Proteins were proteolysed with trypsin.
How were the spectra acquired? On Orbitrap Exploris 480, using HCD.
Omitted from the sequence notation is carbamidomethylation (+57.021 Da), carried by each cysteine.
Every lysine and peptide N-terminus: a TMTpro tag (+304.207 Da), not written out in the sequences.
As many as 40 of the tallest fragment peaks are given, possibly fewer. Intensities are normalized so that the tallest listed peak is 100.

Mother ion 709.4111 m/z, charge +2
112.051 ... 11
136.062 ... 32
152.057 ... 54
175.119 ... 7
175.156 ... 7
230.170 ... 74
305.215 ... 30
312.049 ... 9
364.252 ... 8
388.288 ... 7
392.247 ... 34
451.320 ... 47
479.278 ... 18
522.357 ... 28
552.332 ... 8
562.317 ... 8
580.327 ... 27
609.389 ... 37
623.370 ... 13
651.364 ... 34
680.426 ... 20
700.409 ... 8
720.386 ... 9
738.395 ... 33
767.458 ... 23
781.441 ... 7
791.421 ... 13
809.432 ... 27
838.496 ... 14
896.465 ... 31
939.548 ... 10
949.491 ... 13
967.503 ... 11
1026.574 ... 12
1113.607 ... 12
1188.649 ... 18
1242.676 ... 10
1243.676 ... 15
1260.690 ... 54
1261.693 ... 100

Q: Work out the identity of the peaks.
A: y1 = 451.32; y3 = 609.39; b1 = 392.25; b4 = 651.36; b5 = 738.40; b7 = 896.47; tag ion = 305.22; y2 = 522.36; b3 = 580.33; b6 = 809.43; y5 = 767.46; y4 = 680.43; b2 = 479.28; y6 = 838.50; b6-H2O = 791.42; a4 = 623.37; b8-H2O = 949.49; y8 = 1026.57; b8 = 967.50; y7 = 939.55; b5-H2O = 720.39; a1 = 364.25; b3-H2O = 562.32; precursor-H2O(2+) = 700.41; a3 = 552.33; a6 = 781.44

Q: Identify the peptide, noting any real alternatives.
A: SSTASASAK
Assignment confidence: firm